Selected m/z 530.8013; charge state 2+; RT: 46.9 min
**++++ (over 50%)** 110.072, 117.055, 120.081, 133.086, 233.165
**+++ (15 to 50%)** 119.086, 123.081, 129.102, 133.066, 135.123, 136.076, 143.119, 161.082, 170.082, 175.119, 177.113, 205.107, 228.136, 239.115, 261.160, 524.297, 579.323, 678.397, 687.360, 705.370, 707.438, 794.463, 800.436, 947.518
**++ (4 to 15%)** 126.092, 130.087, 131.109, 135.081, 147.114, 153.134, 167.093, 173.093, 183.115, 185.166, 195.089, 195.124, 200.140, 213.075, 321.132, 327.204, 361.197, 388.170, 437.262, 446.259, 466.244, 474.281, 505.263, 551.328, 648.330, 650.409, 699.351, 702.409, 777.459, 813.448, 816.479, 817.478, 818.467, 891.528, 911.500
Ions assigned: immonium H = 110.07, immonium F = 120.08, y(1)-H2O = 135.12, immonium Y = 136.08, y(1) = 153.13, a(2) = 233.17, b(2) = 261.16, y(3) = 437.26, y(4) = 524.30, y(5) = 687.36, y(6) = 800.44, y(7) = 947.52
Proposed sequence: LFIYSHFK[+6.0201]
Reliability: high
Formula: C48[13C]6H75N11O11; Calculated mass: 1059.5849 Da; Intensity explained: 31%; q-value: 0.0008; Protein's organism: Mus musculus; Observed mass: 1059.588 Da

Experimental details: The biological source of the sample is Mus musculus. Sample conditions: material: liver; genotype: Acsf3 knockdown (sh-Acsf3); time: 21 hour; extract: anti-malonyl-lysine antibody enrichment; spike-in: heavy SILAC liver reference mix. Digestion: trypsin. Instrument: Orbitrap Exploris 480; fragmentation: HCD.